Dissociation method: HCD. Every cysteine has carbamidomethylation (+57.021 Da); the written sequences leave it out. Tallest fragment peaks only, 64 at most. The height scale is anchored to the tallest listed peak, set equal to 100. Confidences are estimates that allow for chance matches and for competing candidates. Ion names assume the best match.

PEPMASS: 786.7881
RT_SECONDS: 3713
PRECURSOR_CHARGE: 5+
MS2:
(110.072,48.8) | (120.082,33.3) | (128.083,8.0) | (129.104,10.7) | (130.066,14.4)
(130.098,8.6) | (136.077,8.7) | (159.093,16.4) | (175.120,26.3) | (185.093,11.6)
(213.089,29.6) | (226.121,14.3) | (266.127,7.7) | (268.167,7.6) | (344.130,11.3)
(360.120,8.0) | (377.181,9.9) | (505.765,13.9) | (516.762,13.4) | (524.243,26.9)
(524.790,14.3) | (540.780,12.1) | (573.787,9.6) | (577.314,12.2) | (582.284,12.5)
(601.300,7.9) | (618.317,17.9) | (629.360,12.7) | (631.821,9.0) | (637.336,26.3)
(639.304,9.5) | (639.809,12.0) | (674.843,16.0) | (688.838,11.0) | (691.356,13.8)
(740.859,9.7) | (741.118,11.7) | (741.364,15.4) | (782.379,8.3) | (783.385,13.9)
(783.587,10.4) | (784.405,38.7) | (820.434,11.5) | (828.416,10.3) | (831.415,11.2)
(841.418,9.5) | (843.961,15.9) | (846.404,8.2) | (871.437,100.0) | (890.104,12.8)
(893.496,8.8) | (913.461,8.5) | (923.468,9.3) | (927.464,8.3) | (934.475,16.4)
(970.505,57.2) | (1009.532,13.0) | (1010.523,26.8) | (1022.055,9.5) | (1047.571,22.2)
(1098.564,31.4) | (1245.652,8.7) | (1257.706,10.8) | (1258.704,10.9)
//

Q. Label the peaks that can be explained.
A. 175.120 [y1 +R], 377.181 [y3 +SD], 637.336 [y5 +LF], 784.405 [y6 +F], 871.437 [y7 +S], 970.505 [y8 +V], 1098.564 [y9 +Q], 618.317 [y10²⁺ +H], 831.415 [y14²⁺], 1009.532 [y17²⁺ +SLR], 226.121 [b2 +PQ], 577.314 [b5 +THL], 820.434 [b7 +KD], 516.762 [b9²⁺ +PD], 639.809 [b11²⁺ +M(ox)V], 540.780 [y9-H2O²⁺], 783.385 [p-NH3⁵⁺], 185.093 [int. DP-CO], 213.089 [int. DP], 266.127 [int. HQ], 110.072 [immonium H], 120.082 [immonium F], 159.093 [immonium W], 783.587 [p-NH3⁵⁺+i]

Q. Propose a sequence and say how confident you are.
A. PQTHLKDPDM(ox)VWDFWSLRPESLHQVSFLFSDR
ID confidence: 85%

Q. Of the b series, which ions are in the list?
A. b2, b5, b7, b9 and b11.

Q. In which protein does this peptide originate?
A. Catalase (CAT, P04040), residues 172 to 203.

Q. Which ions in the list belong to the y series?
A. y1, y3, y5, y6, y7, y8, y9, y10, y14 and y17.